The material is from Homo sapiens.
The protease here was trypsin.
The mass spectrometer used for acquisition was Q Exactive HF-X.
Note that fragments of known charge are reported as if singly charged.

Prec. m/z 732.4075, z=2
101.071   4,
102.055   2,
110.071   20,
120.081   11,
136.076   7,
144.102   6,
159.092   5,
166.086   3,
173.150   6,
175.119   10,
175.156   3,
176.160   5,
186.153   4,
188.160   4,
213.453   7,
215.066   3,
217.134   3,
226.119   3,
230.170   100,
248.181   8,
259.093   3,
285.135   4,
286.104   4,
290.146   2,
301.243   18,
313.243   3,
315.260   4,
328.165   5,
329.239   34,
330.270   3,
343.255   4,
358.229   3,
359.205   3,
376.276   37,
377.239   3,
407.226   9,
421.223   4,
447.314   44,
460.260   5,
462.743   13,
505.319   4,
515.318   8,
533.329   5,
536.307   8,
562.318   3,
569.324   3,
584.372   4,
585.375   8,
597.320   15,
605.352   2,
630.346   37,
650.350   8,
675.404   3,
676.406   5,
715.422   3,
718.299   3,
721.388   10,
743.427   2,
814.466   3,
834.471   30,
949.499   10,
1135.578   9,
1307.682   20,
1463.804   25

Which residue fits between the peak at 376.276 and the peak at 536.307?
Measured gap 160.031 versus residue mass 160.031: a match to cysteine (C) with carbamidomethylation.

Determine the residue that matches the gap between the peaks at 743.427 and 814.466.
With a residue mass of 71.037, alanine (A) matches the gap of 71.039.

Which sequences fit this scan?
{"(+229.16)-VWN(+0.98)LANC(+57.02)K(+229.16)": "99%"}

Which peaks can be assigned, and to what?
y1 +K(+229.16) (376.276), y2 +C(+57.02) (536.307), y3 +N (650.350), y4 +A (721.388), y5 +L (834.471), y6 +N(+0.98) (949.499), y7 +W (1135.578), b1 +(+229.16)-V (329.239), b2 +W (515.318), b3 +N(+0.98) (630.346), b4 +L (743.427), b5 +A (814.466), a1 (301.243), parent (1463.804), immonium W (159.092), whole tag (230.170)

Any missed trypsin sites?
Missed sites: 0.

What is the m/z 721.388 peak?
At m/z 721.388: y4, corresponding to the last 4 residues (ANCK), charge 1+.